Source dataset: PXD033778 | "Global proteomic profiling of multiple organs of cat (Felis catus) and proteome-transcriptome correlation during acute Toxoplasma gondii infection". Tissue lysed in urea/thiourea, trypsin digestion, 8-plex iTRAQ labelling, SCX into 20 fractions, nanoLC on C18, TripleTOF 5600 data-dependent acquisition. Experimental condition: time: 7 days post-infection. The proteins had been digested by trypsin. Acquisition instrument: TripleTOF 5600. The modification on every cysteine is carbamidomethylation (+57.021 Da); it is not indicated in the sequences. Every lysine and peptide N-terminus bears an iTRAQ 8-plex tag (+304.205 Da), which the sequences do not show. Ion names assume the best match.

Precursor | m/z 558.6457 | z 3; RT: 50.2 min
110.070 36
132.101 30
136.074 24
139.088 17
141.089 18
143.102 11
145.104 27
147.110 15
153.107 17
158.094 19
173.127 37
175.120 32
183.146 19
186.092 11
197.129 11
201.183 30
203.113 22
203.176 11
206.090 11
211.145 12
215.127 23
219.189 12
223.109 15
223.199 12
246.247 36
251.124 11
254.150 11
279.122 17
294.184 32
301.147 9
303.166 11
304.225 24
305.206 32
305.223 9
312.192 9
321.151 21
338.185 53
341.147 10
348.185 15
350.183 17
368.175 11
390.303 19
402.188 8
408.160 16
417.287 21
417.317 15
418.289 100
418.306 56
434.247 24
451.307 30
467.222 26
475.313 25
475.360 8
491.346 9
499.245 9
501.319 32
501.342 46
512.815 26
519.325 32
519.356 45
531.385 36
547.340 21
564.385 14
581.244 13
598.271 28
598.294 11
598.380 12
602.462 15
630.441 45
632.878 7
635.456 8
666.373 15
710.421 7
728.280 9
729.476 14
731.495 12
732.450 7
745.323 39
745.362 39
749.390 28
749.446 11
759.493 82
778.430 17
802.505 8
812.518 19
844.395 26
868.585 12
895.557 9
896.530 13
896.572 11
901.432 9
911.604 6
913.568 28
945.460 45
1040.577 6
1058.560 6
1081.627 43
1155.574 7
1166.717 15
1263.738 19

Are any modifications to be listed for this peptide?
Nope.

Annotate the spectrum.
175.12 = y1 +R, 338.19 = y2 +Y, 467.22 = y3 +E, 598.27 = y4 +M, 745.32 = y5 +F, 844.40 = y6 +V, 945.46 = y7 +T, 1155.57 = y9 +PI, 418.29 = b1 +L, 729.48 = b4 +TPI, 158.09 = y1-NH3, 321.15 = y2-NH3, 581.24 = y4-NH3, 501.34 = b2-H2O, 598.38 = b3-H2O, 812.52 = b5-H2O, 911.60 = b6-H2O, 390.30 = a1, 491.35 = a2, 312.19 = internal TPI, 136.07 = Y immonium

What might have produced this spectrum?
LTPITVFMEYR
Match probability: 0.99

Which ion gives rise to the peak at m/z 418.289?
Ion b1 is the peak at m/z 418.289: the first residue (L), charge 1+.

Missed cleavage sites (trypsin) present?
None present.

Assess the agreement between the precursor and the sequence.
The calculated value is m/z 558.6461, and the resulting error is -0.7 ppm.

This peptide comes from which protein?
Integrin subunit alpha V (ITGAV, A0ABI7YCS4), residues 581 to 591.